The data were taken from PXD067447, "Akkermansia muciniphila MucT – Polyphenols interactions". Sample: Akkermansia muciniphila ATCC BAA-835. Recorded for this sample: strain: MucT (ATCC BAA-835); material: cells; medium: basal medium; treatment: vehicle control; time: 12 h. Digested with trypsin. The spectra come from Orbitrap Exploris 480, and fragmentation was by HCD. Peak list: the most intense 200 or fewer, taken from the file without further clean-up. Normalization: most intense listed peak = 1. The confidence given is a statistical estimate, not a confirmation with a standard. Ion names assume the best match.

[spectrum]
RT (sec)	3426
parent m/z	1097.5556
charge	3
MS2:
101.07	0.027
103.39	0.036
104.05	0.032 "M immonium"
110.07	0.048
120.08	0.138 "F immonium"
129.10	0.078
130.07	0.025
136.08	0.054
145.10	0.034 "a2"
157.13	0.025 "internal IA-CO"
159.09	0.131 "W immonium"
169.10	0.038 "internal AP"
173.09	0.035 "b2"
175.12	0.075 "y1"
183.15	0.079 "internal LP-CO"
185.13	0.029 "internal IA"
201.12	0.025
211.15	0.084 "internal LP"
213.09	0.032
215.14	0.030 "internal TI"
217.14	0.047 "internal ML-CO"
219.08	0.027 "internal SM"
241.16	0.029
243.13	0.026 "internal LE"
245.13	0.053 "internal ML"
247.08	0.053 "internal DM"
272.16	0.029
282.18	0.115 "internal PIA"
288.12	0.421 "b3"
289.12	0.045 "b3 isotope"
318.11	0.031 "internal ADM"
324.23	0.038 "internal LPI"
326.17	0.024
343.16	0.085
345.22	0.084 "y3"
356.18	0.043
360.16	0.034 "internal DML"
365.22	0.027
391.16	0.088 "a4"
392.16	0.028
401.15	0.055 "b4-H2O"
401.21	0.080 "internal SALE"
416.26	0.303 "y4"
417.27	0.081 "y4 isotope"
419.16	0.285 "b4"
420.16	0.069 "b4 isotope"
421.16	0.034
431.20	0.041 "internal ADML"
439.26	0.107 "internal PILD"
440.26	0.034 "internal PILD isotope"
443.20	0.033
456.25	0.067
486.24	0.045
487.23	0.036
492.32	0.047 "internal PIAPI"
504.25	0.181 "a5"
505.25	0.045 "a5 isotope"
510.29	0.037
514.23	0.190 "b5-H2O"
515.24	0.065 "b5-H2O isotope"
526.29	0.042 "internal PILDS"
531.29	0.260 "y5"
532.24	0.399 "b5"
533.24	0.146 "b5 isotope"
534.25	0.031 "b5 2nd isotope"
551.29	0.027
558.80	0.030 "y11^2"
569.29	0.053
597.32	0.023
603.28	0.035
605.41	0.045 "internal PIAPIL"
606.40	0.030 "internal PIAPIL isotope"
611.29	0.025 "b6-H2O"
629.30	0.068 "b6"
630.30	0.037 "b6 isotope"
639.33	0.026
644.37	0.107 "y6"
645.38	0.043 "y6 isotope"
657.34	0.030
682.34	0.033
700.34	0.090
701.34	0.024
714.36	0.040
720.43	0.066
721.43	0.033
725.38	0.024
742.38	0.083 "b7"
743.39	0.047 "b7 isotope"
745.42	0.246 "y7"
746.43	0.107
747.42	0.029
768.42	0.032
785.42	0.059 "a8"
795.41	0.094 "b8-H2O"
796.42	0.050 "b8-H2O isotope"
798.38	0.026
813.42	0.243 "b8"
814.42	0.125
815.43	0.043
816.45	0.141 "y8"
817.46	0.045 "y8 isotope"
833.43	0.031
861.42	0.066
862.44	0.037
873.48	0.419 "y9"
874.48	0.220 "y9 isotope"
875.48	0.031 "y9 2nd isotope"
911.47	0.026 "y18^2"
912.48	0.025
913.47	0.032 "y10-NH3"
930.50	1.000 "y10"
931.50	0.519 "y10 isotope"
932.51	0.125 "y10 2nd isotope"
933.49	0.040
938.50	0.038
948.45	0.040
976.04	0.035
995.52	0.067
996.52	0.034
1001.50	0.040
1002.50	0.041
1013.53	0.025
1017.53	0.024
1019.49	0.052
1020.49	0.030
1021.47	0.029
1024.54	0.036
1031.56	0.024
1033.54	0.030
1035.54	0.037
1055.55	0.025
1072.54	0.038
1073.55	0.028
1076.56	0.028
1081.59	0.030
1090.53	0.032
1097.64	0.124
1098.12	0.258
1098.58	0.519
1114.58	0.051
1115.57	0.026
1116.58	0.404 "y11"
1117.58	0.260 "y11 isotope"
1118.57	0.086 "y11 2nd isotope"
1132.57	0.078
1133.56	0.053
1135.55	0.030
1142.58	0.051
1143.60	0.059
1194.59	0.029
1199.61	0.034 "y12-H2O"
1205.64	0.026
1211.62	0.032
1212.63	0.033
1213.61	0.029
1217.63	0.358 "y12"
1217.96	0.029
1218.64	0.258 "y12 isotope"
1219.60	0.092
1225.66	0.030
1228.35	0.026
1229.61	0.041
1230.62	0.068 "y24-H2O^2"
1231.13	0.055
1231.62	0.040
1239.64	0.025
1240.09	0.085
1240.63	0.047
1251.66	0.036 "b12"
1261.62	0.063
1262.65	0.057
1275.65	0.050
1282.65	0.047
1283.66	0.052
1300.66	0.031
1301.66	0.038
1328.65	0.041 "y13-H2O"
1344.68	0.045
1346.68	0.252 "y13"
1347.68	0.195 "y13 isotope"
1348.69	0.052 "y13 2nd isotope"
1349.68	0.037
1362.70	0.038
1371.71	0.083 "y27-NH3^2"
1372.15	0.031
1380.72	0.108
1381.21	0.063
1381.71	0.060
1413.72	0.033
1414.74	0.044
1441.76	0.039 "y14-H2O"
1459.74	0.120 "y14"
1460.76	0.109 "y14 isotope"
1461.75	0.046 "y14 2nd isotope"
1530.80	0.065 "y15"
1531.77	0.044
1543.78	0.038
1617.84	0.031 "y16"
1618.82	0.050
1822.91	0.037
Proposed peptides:
- TADMLPIAPILDSMGFSALETWGGATIDAGLR 99%
Modifications: none
Elemental formula: C146H232N36O46S2
Error: +2.6 ppm
Share of listed intensity explained: 66%
Bond coverage: 24 of 31
Organism: Akkermansia muciniphila
Neutral mass: 3289.645 Da
Order not fixed by the main ion series: T1-A2, P9-D12, S13-M14, G15-F16, G30-L31